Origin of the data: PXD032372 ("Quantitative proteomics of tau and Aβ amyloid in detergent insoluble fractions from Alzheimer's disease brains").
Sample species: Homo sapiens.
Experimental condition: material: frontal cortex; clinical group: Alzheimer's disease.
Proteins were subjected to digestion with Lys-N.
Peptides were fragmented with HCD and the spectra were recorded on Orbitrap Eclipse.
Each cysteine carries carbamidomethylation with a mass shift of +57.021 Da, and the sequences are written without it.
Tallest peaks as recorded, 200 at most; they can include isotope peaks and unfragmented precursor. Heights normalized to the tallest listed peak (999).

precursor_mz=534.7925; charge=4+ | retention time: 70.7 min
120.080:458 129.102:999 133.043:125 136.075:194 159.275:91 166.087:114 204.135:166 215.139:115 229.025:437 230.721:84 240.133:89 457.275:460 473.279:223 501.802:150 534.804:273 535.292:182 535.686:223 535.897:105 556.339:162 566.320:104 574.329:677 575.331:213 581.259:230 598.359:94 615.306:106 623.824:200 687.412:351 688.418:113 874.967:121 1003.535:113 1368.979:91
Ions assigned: 473.279 [y_4], 574.329 [y_5 +T], 687.412 [y_6 +L], 598.359 [b_6], 501.802 [b_9++ +KYL], 566.320 [b_10++ +E], 240.133 [b_2-H2O], 133.043 [imm. C(cam)], 136.075 [imm. Y], 575.331 [y_5 13C], 688.418 [y_6 13C]
Best hit: KEIGAVKYLECSALTQRGL, probability 90%
Theoretical neutral mass: 2135.1409 Da; Cleavages seen: 6 of 18; Source protein: Ras-related C3 botulinum toxin substrate 1 (RAC1, P63000); Residues: 147-165; Taxon: Homo sapiens; Residues the ladder does not order: K1-V6, K7-L9, C11-A13, Q16-L19